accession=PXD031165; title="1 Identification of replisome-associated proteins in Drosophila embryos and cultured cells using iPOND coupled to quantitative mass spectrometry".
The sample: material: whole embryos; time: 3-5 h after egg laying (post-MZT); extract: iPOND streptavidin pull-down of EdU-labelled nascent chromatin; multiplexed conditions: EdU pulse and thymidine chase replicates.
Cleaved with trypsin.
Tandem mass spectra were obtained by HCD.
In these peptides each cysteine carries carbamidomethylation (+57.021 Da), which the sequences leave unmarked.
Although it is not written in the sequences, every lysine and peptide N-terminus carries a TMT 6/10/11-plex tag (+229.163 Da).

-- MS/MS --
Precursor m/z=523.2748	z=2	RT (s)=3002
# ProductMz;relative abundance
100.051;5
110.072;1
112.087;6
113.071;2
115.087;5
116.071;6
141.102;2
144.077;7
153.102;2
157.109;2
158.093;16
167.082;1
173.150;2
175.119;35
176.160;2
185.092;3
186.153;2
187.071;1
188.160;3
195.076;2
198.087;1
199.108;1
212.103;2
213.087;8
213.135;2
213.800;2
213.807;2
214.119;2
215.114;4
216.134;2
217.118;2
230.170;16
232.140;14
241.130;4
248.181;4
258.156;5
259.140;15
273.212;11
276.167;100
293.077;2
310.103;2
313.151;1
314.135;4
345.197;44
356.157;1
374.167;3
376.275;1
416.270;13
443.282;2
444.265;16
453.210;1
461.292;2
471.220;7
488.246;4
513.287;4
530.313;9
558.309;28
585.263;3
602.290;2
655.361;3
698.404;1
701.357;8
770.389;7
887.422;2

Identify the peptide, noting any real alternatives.
1) DVNPDTR | 0.90

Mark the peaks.
y1 = 175.119, y2 = 276.167, y4 = 488.246, y5 = 602.290, y6 = 701.357, b1 = 345.197, b2 = 444.265, b3 = 558.309, b4 = 655.361, b5 = 770.389, y1-H2O = 157.109, y1-NH3 = 158.093, y2-H2O = 258.156, y2-NH3 = 259.140, y3-NH3 = 374.167, y4-NH3 = 471.220, y5-NH3 = 585.263, a2 = 416.270, a3 = 530.313, int PD-CO = 185.092, int NP = 212.103, int PD = 213.087, int VN = 214.119, int PDT = 314.135, imm(R-NH3) = 112.087, whole tag = 230.170

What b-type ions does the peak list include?
b1, b2, b3, b4 and b5.

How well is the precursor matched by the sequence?
The mass error is -5.0 ppm, as the calculated m/z is 523.2774.

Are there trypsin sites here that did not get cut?
No missed sites.